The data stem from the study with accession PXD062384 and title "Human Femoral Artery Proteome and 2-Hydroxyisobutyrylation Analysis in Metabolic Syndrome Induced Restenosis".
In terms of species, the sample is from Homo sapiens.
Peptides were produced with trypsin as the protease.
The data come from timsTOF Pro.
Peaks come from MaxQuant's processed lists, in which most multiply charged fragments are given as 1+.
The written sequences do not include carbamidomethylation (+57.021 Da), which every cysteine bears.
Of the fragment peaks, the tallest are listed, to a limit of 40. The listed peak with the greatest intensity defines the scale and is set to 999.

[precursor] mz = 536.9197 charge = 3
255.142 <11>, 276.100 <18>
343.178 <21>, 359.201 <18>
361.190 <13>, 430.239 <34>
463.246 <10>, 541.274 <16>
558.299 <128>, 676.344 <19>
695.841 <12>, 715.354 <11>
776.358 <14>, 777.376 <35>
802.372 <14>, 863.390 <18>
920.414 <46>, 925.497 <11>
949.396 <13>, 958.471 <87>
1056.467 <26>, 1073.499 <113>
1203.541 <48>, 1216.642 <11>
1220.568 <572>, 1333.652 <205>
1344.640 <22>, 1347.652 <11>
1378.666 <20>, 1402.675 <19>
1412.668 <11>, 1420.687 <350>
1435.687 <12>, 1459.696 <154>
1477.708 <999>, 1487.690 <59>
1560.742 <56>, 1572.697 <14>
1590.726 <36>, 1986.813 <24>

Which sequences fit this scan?
  MGSIFDREDQASPR (prob. 99%)

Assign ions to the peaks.
| m/z | ion |
|---|---|
| 255.142 | y2-17 |
| 276.100 | b3 |
| 359.201 | y3 |
| 430.239 | y4 |
| 541.274 | y5-17 |
| 558.299 | y5 |
| 802.372 | y7 |
| 958.471 | y8 |
| 1056.467 | y9-17 |
| 1073.499 | y9 |
| 1203.541 | y10-17 |
| 1220.568 | y10 |
| 1333.652 | y11 |
| 1402.675 | y12-18 |
| 1420.687 | y12 |
| 1459.696 | y13-18 |
| 1477.708 | y13 |